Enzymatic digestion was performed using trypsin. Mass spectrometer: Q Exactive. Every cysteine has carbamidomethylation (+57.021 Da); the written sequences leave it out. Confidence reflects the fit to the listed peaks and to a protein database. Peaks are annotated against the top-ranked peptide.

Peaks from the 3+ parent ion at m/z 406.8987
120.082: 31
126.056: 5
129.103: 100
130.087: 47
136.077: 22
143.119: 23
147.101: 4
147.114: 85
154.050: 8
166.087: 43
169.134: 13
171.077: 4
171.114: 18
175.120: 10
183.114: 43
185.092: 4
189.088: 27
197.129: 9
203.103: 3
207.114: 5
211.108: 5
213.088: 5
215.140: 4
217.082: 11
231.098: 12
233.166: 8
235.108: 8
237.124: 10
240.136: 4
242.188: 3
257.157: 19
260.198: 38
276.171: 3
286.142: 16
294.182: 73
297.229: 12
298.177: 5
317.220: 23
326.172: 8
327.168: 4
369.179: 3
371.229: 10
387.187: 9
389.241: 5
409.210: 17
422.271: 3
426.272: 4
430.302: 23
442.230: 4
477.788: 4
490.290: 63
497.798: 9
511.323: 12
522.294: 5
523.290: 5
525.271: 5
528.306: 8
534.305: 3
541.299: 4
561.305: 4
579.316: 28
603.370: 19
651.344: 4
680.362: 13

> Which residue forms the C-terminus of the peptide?
Lysine, written K.

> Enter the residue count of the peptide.
Residues: 11.

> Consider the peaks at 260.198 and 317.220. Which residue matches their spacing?
The spacing of 57.022 matches glycine (G), whose residue mass is 57.021.

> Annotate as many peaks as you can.
y1 +K 147.11
y2 +L 260.20
y3 +G 317.22
y4 +I 430.30
y8^2 422.27
y1-H2O 129.10
y1-NH3 130.09
y2-H2O 242.19
y9-H2O^2 477.79
b2-CH4SO 183.11
b4-CH4SO 369.18

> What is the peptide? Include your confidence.
  VM[Oxidation]EGDKIIGLK (98%)

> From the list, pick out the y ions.
y1, y2, y3, y4 and y8.